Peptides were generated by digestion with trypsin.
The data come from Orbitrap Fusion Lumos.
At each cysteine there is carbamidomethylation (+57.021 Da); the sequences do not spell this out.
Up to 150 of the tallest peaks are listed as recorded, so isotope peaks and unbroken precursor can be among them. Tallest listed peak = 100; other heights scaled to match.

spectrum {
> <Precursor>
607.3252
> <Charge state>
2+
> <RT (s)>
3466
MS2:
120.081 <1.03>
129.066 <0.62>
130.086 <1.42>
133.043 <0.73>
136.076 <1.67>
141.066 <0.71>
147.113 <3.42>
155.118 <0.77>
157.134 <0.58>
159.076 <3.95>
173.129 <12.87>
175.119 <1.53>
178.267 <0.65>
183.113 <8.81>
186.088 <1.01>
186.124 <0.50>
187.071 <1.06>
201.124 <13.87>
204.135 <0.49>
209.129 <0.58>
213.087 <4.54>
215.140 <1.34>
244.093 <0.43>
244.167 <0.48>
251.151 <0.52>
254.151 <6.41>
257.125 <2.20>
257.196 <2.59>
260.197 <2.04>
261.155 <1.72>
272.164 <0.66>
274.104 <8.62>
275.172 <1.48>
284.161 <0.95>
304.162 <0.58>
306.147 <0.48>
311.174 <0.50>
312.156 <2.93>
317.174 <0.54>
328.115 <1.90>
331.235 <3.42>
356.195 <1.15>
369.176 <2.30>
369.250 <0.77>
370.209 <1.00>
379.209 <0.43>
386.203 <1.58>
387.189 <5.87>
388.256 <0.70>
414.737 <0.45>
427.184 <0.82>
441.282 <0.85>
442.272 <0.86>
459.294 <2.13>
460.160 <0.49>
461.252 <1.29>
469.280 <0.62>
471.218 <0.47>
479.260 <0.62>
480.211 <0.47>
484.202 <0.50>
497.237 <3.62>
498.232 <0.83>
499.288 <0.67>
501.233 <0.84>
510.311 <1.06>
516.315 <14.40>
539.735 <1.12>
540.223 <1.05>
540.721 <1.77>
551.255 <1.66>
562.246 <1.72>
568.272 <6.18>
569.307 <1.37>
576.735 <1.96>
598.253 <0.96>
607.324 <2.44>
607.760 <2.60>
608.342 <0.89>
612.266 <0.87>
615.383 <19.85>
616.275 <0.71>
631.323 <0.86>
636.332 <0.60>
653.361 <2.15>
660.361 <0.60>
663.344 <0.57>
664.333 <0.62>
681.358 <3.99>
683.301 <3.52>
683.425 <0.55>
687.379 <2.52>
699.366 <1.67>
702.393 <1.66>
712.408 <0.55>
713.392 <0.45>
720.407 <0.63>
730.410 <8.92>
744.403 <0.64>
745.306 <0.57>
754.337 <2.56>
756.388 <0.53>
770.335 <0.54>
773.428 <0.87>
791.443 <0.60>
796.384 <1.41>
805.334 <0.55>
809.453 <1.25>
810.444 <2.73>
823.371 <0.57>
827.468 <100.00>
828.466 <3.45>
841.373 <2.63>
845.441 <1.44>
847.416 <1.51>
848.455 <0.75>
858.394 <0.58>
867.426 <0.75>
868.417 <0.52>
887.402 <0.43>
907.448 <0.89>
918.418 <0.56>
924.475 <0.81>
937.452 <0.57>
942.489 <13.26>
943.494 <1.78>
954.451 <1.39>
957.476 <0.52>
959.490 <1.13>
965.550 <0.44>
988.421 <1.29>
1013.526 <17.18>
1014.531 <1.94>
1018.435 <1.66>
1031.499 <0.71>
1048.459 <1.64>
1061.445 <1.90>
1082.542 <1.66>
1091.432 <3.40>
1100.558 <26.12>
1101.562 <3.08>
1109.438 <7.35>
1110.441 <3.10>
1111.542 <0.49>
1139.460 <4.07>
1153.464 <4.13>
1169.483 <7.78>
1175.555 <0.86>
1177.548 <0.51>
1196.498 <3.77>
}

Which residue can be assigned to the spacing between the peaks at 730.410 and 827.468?
Taking the difference yields 97.058, in agreement with proline (P), residue mass 97.053.

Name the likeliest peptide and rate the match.
1. ISADPDVGQALK (confidence 99%)

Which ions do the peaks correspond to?
827.468  y8
1100.558  y11
615.383  y6
1013.526  y10
516.315  y5
201.124  b2
942.489  y9
173.129  a2
730.410  y7
183.113  b2-H2O
274.104  int(SAD)
254.151  b3-H2O
568.272  int(PDVGQA)
387.189  b4
213.087  int(DP)
159.076  int(SA)
497.237  int(PDVGQ)
828.466  y8 isotope
331.235  y3
147.113  y1
1101.562  y11 isotope
312.156  int(PDV)
810.444  y8-NH3
607.324  prec++
369.176  b4-H2O
257.125  int(GQA)
459.294  y4
260.197  y2
1014.531  y10 isotope
328.115  int(DPD)
943.494  y9 isotope
1082.542  y11-H2O
130.086  y1-NH3
954.451  b10
809.453  y8-H2O
356.195  int(VGQA)
187.071  int(AD)
186.088  int(GQ)
370.209  int(GQAL)
441.282  y4-H2O
427.184  int(DPDV)
924.475  y9-H2O
141.066  int(SA-H2O)
499.288  y5-NH3
272.164  b3
244.167  a3
Probably mixed in: EIVHLQAGQCGNQIGAK/3 at m/z 608.31, with y3 275.172, y4 388.256, b4 479.260, y7 687.379, b6 720.407, b7 791.443, y8 847.416